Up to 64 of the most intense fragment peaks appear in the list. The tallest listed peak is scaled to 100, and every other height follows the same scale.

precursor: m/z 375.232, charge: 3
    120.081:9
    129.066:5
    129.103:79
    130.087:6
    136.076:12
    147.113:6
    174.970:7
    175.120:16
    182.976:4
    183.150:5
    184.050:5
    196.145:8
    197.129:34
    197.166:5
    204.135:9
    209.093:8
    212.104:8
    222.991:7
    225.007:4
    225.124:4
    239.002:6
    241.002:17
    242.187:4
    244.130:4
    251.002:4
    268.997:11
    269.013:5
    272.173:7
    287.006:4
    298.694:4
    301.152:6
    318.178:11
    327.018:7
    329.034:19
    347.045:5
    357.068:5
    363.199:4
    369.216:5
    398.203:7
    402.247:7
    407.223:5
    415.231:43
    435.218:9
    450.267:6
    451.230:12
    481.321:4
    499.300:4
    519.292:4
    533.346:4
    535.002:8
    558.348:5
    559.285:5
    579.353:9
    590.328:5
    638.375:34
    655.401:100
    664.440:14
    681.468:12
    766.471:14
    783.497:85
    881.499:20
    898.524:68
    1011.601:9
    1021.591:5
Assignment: KLKEPLPNGK
Estimated confidence: fairly high, 90%
Alternative assignments: none found
PTMs: none | Chemical formula: C51H90N14O14 | Calculated mass: 1122.6761 Da | Protein's organism: Homo sapiens | Order not shown by the fragments: K1-L2, K3-P5
Assigned peaks: 147.113 -> y1+, 204.135 -> y2+, 318.178 -> y3+, 415.231 -> y4+, 242.187 -> b2+, 298.694 -> b5++, 129.103 -> y1-H2O+, 130.087 -> y1-NH3+, 301.152 -> y3-NH3+, 398.203 -> y4-NH3+, 579.353 -> b5-NH3+

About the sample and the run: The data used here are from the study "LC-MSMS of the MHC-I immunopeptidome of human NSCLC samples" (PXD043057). Sampled organism(s): Homo sapiens. The sample: material: lung tumor tissue; clinical group: non-small cell lung carcinoma; extract: MHC class I immunoprecipitation (W6/32), eluted peptides. Undigested sample; no protease applied. The experiment used orbitrap as its mass spectrometer.